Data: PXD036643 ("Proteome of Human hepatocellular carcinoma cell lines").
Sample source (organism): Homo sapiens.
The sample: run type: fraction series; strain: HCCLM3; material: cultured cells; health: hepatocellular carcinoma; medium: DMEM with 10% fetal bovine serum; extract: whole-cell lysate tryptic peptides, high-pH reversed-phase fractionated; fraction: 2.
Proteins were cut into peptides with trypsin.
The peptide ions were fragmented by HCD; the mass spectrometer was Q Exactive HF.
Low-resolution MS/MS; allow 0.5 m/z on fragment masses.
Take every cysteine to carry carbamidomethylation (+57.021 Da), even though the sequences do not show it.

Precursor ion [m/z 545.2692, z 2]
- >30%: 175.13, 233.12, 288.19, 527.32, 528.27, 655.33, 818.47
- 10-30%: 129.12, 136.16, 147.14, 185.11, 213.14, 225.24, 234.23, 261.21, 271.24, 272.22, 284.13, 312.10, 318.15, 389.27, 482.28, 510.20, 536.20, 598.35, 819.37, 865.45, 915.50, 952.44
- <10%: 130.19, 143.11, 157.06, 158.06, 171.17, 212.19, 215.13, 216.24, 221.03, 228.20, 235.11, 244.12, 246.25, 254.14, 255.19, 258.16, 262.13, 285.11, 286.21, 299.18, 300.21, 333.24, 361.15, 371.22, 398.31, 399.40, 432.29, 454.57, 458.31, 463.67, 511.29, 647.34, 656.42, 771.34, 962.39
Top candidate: SSPYGAPGTPR (confidence 99%)
Modified residues: none
Calculated mass: 1088.5251 Da
Precursor error: -1.1 ppm
Protein match: Telomere-associated protein RIF1 (RIF1, Q5UIP0)
Specificity: one end was not made by the enzyme
Assignments: 136.16 = immonium Y | 147.14 = a2 | 157.06 = b2-H2O | 158.06 = y1-NH3 or b2-NH3 | 175.13 = y1 or b2 | 244.12 = a3 | 254.14 = b3-H2O | 272.22 = y2 or b3 | 458.31 = y9++ | 527.32 = y5 | 528.27 = y5 M+1 | 536.20 = precursor-H2O++ | 598.35 = y6 | 655.33 = y7 | 656.42 = y7 M+1 | 818.47 = y8 | 819.37 = y8 M+1 | 915.50 = y9 or b10